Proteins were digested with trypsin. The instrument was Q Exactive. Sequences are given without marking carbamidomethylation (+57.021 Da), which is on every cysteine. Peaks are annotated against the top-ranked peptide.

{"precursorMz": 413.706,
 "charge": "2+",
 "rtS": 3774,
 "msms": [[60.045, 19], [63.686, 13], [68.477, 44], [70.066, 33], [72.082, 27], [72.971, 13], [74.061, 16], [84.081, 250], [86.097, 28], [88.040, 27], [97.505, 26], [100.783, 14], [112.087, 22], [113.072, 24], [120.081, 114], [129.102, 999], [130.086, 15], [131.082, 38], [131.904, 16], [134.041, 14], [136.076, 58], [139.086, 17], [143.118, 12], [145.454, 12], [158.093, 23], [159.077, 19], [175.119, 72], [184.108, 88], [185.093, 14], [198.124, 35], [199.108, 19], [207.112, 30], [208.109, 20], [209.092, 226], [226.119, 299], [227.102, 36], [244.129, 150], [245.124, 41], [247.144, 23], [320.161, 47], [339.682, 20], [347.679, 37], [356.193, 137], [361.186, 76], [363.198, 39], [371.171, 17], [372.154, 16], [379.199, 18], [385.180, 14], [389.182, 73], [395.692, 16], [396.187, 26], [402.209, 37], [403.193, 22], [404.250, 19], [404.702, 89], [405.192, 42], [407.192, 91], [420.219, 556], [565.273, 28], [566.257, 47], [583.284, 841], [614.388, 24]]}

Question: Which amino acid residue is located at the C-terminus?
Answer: The residue is arginine (R).

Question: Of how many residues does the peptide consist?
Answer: 7 residues in total.

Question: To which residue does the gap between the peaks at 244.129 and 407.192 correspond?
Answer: It works out to 163.063, which fits tyrosine (Y) (residue mass 163.063).

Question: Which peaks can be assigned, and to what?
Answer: 175.119 -> y1 +R | 363.198 -> y3 +TS | 420.219 -> y4 +G | 583.284 -> y5 +Y | 356.193 -> y6 2+ +K | 244.129 -> b2 +DK | 407.192 -> b3 +Y | 158.093 -> y1-NH3 | 245.124 -> y2-NH3 | 402.209 -> y4-H2O | 403.193 -> y4-NH3 | 565.273 -> y5-H2O | 566.257 -> y5-NH3 | 347.679 -> y6-NH3 2+ | 226.119 -> b2-H2O | 227.102 -> b2-NH3 | 389.182 -> b3-H2O | 88.040 -> a1 | 379.199 -> a3 | 404.702 -> precursor-H2O 2+ | 405.192 -> precursor-NH3 2+ | 131.082 -> internal-GT-CO | 159.077 -> internal-GT | 60.045 -> immonium S | 74.061 -> immonium T | 84.081 -> immonium K-NH3 | 112.087 -> immonium R-NH3 | 136.076 -> immonium Y

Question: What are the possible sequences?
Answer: DKYGTSR
Posterior probability: 0.99